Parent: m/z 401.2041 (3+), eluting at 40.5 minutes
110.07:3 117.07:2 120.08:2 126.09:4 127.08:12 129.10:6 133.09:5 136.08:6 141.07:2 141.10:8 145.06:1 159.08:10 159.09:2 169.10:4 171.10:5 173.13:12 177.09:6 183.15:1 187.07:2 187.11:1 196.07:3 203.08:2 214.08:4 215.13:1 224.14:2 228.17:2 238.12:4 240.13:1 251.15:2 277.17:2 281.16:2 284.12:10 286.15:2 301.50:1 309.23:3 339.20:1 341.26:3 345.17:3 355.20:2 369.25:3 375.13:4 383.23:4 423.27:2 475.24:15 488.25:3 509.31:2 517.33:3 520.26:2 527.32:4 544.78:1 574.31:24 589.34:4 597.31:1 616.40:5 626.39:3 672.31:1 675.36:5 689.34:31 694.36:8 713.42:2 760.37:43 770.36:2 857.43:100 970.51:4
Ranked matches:
  GSSLPADVHRY (99%)
Modifications: none; Monoisotopic mass: 1200.5887 Da; Error: +1.4 ppm; Explained intensity: 65%; Bonds covered: 7 of 10; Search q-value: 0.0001; Observed mass: 1200.590 Da; Residues the ladder does not order: G1-S2, H9-Y11
Peak assignments: 857.43 = y7; 760.37 = y6; 689.34 = y5; 574.31 = y4; 475.24 = y3; 284.12 = int(PAD); 159.08 = int(AD-CO); 141.10 = int(PA-CO); 136.08 = imm(Y); 169.10 = int(PA); 214.08 = b3-H2O; 238.12 = y3++; 970.51 = y8; 110.07 = imm(H); 187.07 = int(AD); 117.07 = a2; 672.31 = y5-NH3; 145.06 = b2

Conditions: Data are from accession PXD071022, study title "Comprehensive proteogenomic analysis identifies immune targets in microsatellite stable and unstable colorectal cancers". The sample comes from Homo sapiens. Experimental condition: material: primary tumor tissue (colon); clinical group: colorectal adenocarcinoma; extract: HLA class I peptides (W6/32 immunoprecipitation). Prep note: protease digestion skipped. The mass spectrometer was Orbitrap Ascend.